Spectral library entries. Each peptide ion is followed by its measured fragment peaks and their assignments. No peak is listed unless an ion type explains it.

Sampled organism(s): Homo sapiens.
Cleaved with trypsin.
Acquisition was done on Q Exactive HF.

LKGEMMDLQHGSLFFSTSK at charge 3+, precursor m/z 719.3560
147.112, 63% y1
225.159, 10% b2-NH3
234.145, 28% y2
242.186, 18% b2
318.110, 15% internal GEM
335.192, 15% y3
422.226, 20% y4
555.779, 14% y10++
569.296, 14% y5
716.356, 14% y6
799.394, 12% y14++
916.461, 12% y8
957.941, 17% y17++
973.493, 34% y9
1110.566, 100% y10
1221.613, 9% y11-NH3
Certainty: 99%